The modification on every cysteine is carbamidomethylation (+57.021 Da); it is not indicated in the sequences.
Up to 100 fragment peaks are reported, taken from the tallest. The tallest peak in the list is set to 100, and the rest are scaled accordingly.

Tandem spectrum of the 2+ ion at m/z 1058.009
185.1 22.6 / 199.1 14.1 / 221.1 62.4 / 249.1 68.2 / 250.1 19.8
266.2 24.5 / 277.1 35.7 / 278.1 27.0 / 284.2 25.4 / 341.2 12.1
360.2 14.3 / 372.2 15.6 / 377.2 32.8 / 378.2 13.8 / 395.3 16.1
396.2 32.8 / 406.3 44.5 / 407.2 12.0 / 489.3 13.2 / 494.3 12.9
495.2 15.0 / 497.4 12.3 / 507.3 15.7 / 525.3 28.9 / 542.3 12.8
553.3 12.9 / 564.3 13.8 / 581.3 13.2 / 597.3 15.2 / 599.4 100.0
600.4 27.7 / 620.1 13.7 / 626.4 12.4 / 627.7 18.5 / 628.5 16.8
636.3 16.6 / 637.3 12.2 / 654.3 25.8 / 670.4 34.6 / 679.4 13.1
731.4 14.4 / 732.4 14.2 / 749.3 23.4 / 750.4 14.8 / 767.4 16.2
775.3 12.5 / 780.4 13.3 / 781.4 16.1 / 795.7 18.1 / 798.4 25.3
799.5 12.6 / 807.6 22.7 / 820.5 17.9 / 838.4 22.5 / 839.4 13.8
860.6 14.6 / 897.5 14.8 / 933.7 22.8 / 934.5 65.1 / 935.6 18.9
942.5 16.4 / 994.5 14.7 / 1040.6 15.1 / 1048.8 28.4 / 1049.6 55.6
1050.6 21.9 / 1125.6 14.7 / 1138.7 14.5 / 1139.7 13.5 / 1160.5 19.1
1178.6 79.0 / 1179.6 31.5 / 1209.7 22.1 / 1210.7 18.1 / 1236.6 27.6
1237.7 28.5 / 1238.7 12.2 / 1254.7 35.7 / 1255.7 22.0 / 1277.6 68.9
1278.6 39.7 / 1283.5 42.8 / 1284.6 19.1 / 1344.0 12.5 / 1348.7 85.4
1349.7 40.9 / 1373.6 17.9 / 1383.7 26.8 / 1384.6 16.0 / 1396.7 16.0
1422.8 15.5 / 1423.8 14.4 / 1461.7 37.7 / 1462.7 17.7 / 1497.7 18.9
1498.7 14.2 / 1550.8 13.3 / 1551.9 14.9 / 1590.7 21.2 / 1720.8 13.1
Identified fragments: y2+ +EK[Label:13C(6)15N(2)] (284.2) | y4+ +EE (542.3) | y5+ +G (599.4) | y6+ +A (670.4) | y7+ +Q (798.4) | y8+ +K[Label:13C(6)15N(2)] (934.5) | y10+ +ED (1178.6) | y11+ +V (1277.6) | y12+ +A (1348.7) | y13+ +L (1461.7) | y13++ (731.4) | y14+ +E (1590.7) | y15++ +E (860.6) | b2+ +TF (249.1) | b3+ +F (396.2) | b4+ +E (525.3) | b5+ +E (654.3) | b6+ +L (767.4) | b7+ +A (838.4) | y2-H2O+ (266.2) | y3-H2O+ (395.3) | y5-H2O+ (581.3) | y7-H2O+ (780.4) | y7-NH3+ (781.4) | b4-H2O+ (507.3) | b5-H2O+ (636.3) | b6-H2O+ (749.3) | b7-H2O+ (820.5) | a2+ (221.1) | a5+ (626.4) | y5+ 13C (600.4) | b6-H2O+ 13C (750.4) | y7+ 13C (799.5) | b7+ 13C (839.4) | y8+ 13C (935.6) | y10+ 13C (1179.6) | y11+ 13C (1278.6) | y12+ 13C (1349.7) | y13+ 13C (1462.7)
Ranking:
* TFFEELAVEDK[Label:13C(6)15N(2)]QAGEEEK[Label:13C(6)15N(2)] (high)
Monoisotopic mass: 2114.0026 Da | Bond coverage: 13 of 17 | Precursor neutral mass: 2114.003 Da | Order not fixed by the main ion series: T1-F2, E9-D10, E17-K18

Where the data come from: Source species: Homo sapiens. Source instrument: Orbitrap Fusion. Fragment tolerance: 0.5 m/z.